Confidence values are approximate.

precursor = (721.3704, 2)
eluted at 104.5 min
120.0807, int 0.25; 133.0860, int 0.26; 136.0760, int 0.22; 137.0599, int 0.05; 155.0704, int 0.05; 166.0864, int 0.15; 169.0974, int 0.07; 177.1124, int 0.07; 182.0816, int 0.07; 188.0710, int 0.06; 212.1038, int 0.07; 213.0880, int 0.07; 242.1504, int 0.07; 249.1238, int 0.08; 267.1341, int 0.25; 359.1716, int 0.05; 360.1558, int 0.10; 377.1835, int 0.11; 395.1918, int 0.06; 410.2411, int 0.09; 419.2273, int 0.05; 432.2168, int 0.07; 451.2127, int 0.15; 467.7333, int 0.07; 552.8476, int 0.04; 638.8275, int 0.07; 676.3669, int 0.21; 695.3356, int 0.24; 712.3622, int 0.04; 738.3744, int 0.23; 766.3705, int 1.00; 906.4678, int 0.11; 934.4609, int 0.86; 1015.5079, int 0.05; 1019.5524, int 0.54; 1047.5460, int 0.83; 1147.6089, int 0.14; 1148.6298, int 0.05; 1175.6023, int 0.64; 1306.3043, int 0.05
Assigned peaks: {"166.09": "y1+ +F", "267.13": "y2+ +T", "395.19": "y3+ +Q", "676.37": "y6+ +PAI", "451.21": "b3+ +RYM", "695.34": "b5+ +PF", "766.37": "b6+ +A", "432.22": "b7++ +P", "934.46": "b8+ +A", "467.73": "b8++", "1047.55": "b9+ +I", "1175.60": "b10+ +Q", "638.83": "b11++ +T", "249.12": "y2-H2O+", "377.18": "y3-H2O+", "738.37": "a6+", "906.47": "a8+", "1019.55": "a9+", "1147.61": "a10+", "712.36": "p-H2O++", "169.10": "int. AP", "242.15": "int. IQ", "410.24": "int. PAIQ", "120.08": "F immonium", "136.08": "Y immonium"}
Possible identities:
- RYMPFAPAIQTF: high, 99%
Theoretical neutral mass: 1440.7224 Da
Mass error: +2.7 ppm
From protein: Ubiquitin-like modifier-activating enzyme 7 (UBA7, P41226)
Taxon: Homo sapiens
Observed mass: 1440.726 Da

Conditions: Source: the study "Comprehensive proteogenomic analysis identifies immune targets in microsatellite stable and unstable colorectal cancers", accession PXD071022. Source organism: Homo sapiens. HLA class I immunopeptidomics of primary colorectal tumours was combined with matched RNA-seq. The aim was to find tumour-associated and aberrantly expressed tumour-specific antigens, and to test whether microsatellite-stable tumours are antigen poor compared with microsatellite-unstable ones. Each tumour gave one immunoprecipitation, injected twice. Experimental condition: material: primary tumor tissue (colon); clinical group: colorectal adenocarcinoma; extract: HLA class I peptides (W6/32 immunoprecipitation). These peptides were analyzed without prior protease digestion. The data come from Orbitrap Ascend.